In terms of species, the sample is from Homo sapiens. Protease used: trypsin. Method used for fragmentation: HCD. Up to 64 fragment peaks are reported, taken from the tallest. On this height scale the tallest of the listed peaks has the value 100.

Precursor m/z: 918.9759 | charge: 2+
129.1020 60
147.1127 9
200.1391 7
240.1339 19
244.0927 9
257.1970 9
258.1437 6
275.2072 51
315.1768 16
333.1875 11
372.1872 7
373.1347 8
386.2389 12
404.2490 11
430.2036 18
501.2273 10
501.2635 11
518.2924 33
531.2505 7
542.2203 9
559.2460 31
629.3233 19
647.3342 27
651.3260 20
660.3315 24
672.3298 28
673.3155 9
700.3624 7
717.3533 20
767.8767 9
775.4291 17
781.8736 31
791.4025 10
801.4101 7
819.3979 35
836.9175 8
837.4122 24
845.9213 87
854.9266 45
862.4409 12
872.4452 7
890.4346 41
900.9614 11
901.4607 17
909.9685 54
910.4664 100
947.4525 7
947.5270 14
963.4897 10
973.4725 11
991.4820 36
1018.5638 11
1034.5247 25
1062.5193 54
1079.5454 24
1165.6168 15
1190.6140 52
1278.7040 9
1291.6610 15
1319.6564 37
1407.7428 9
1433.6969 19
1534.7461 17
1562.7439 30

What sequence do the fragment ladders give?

The neutral mass is 1835.937 Da for the 2+ precursor at m/z 918.9759.

y series, reading in from the C-terminus, initial value water plus a proton (19.018):
y1 147.1127: +128.0949 = K
y2 275.2072: +128.0945 = K
y3 404.2490: +129.0418 = E
y4 518.2924: +114.0434 = N
y5 647.3342: +129.0418 = E
y6 775.4291: +128.0949 = K
y? 1165.6168: +390.1877 = an unresolved gap
y? 1278.7040: +113.0872 = L/I
y? 1407.7428: +129.0388 = E
Mass difference, last y ion to MH+: 429.20 = an unresolved gap

Here is the b series, read from the N-terminus and starting from a proton (1.007):
b? 315.1768: +314.1695 = a gap that could be K + W
b? 430.2036: +115.0268 = D
b? 559.2460: +129.0424 = E
b? 672.3298: +113.0838 = L/I
b? 819.3979: +147.0681 = F
b? 890.4346: +71.0367 = A
b? 991.4820: +101.0474 = T
b? 1062.5193: +71.0373 = A
b? 1190.6140: +128.0947 = K
b? 1319.6564: +129.0424 = E
b? 1433.6969: +114.0405 = N
b? 1562.7439: +129.0470 = E
Going from the last b ion to the whole peptide (MH+ minus water): 256.19 = possibly K + K

These steps get as far as [314.1695 Da]DELFATAKENEKK, leaving the gaps open. L stands for leucine or isoleucine, which have the same mass.

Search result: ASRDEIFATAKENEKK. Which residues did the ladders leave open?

The gap of 314.1695 is ASR, calculated 314.170.
Total: 1835.938 Da calculated, 1835.937 Da from the precursor.

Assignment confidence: 99%
Peak assignments:
| m/z | ion |
|---|---|
| 910.4664 | precursor-NH3++ |
| 845.9213 | b15++ |
| 129.1020 | y1-H2O |
| 909.9685 | precursor-H2O++ |
| 1062.5193 | b10 |
| 1190.6140 | b11 |
| 275.2072 | y2 |
| 890.4346 | b8 |
| 1319.6564 | b12 |
| 991.4820 | b9 |
| 819.3979 | b7 |
| 518.2924 | y4 |
| 781.8736 | b14++ |
| 559.2460 | b5 |
| 1562.7439 | b14 |
| 672.3298 | b6 |
| 647.3342 | y5 |
| 1034.5247 | a10 |
| 837.4122 | b15-NH3++ |
| 660.3315 | b12++ |
| 651.3260 | b12-H2O++ |
| 717.3533 | b13++ |
| 240.1339 | int KE-H2O |
| 1433.6969 | b13 |
| 629.3233 | y5-H2O |
| 430.2036 | b4 |
| 775.4291 | y6 |
| 1534.7461 | a14 |
| 315.1768 | b3 |
| 1291.6610 | a12 |
| 1165.6168 | y10 |
| 386.2389 | y3-H2O |
| 862.4409 | a8 |
| 404.2490 | y3 |
| 501.2635 | y4-NH3 |
| 973.4725 | b9-H2O |
| 791.4025 | a7 |
| 501.2273 | int KENE |
| 963.4897 | a9 |
| 244.0927 | int EN |
| 147.1127 | y1 |
| 1278.7040 | y11 |
| 257.1970 | y2-H2O |
| 542.2203 | b5-NH3 |
| 1407.7428 | y12 |
| 373.1347 | int ENE |
| 836.9175 | b15-H2O++ |
| 200.1391 | int AK |
| 531.2505 | a5 |
| 372.1872 | int KEN |
| 258.1437 | int KE |